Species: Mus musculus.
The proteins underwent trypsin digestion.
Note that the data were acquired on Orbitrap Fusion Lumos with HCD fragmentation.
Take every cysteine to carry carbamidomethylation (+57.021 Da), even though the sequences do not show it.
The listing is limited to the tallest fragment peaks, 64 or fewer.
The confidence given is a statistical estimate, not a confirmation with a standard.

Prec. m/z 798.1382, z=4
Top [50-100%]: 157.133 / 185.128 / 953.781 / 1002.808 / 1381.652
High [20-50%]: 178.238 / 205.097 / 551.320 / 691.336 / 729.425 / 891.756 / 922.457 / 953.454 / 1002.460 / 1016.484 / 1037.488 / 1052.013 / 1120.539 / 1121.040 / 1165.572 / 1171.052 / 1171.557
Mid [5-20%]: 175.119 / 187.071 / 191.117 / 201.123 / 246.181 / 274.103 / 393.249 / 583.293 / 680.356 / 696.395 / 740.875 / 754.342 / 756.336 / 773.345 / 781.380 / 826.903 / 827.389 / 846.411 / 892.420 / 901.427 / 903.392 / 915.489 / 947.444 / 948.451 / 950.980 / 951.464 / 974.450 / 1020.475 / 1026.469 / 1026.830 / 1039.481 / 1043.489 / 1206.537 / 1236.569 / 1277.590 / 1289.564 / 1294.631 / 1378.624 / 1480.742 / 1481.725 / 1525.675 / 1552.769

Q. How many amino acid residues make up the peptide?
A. 29 residues in total.

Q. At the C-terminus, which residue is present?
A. It is lysine (K).

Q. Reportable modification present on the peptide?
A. No, nothing to report.

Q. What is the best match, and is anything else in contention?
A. LAFGESLMTHAMTFTAVSEKDNQEGTFVK (prob. 99%)

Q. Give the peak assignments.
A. 157.133 [a2]; 185.128 [b2]; 187.071 [GE internal]; 201.123 [SL internal]; 205.097 [FG internal]; 246.181 [y2]; 274.103 [GES internal]; 393.249 [y3]; 551.320 [y5]; 583.293 [y10^2]; 680.356 [y6]; 691.336 [y12^2]; 740.875 [y13^2]; 826.903 [y15^2]; 846.411 [b16-18^2]; 922.457 [y8]; 948.451 [b18^2]; 950.980 [y17^2]; 953.454 [y26^3]; 953.781 [y26^3 isotope]; 1002.460 [y27^3]; 1016.484 [y18^2]; 1020.475 [y9-17]; 1037.488 [y9]; 1043.489 [y19-17^2]; 1052.013 [y19^2]; 1120.539 [y20^2]; 1121.040 [y20^2 isotope]; 1165.572 [y10]; 1171.052 [y21^2]; 1171.557 [y21^2 isotope]; 1236.569 [y22^2]; 1277.590 [y11-17]; 1294.631 [y11]; 1381.652 [y12]; 1480.742 [y13]

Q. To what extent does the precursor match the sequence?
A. m/z calculated: 798.1362. Resulting error: +2.5 ppm.

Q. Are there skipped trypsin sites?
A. 1, on the C-terminal side of K20.

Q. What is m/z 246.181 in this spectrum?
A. Peak m/z 246.181 -> y2: the last 2 residues (VK), charge 1+.